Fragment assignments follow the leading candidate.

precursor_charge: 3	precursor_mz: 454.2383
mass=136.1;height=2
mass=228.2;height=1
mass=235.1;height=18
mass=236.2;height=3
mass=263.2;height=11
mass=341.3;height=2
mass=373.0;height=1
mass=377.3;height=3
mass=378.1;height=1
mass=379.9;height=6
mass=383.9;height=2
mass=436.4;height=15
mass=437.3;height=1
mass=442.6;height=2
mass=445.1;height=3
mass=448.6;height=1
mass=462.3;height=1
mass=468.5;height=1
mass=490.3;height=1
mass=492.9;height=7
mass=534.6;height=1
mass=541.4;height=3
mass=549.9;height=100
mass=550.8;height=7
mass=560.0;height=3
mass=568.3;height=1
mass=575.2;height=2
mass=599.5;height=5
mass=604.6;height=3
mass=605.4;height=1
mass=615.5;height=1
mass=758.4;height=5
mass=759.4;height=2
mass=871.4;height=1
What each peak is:
ion	m/z
y6	758.4
y6(2+)	379.9
y7(2+) +L	436.4
y8(2+) +I	492.9
y9(2+) +N	549.9
y10(2+) +V	599.5
b2 +YV	263.2
b3 +N	377.3
a2	235.1
y6 iso1	759.4
Candidate: YVNILPFDHSR
Est. probability: 99%
Modifications: none; Calculated monoisotopic mass: 1359.6935 Da; Mass error: -0.3 ppm; Intensity explained: 79%; Bond coverage: 5 of 10; Precursor neutral mass: 1359.693 Da; Residues whose order the peaks leave open: P6-R11

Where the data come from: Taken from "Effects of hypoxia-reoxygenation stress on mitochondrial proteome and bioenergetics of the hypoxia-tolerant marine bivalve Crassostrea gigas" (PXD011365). Species sampled: Magallana gigas. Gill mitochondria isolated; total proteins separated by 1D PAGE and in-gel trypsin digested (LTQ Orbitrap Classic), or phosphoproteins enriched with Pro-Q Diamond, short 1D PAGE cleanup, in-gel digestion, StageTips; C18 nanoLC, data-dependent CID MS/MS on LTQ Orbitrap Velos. Recorded for this sample: material: gill mitochondria; extract: phosphoprotein-enriched mitochondrial proteins. Protease: trypsin. Low-resolution MS/MS; allow 0.5 m/z on fragment masses.